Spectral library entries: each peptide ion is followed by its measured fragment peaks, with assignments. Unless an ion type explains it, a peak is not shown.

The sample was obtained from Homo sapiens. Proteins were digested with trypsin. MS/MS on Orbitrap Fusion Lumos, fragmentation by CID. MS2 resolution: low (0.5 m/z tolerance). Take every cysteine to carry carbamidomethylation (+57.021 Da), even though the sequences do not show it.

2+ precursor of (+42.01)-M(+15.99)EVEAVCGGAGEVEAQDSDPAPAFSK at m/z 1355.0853
(418.3,7) b3
(547.3,11) b4
(549.4,50) y5
(550.5,13) y5 13C
(618.4,37) b5
(619.4,7) b5 13C
(717.4,100) b6
(718.5,30) b6 13C
(832.5,12) y8
(833.5,8) y8 13C
(919.6,17) y9
(920.5,7) y9 13C
(991.5,29) b9
(992.5,12) b9 13C
(1034.6,41) y10
(1035.6,23) y10 13C
(1062.5,53) b10
(1063.4,22) b10 13C
(1146.8,24) y23++
(1162.7,21) y11
(1163.6,12) y11 13C
(1196.0,7) y24++
(1215.7,6) y12-H2O
(1233.7,48) y12
(1234.6,23) y12 13C
(1248.6,38) b12
(1249.6,22) b12 13C
(1319.6,6) a13
(1344.7,7) y13-H2O
(1458.8,6) b14-H2O
(1461.8,30) y14
(1462.8,19) y14 13C
(1476.7,8) b14
(1547.8,10) b15
(1590.8,8) y15
(1647.9,25) y16
(1648.9,21) y16 13C
(1718.9,6) y17
(1832.9,14) y19
(1833.9,8) y19 13C
(1877.9,9) b18
(1993.0,28) y20
(1994.0,22) y20 13C
Reliability: very strong, 99%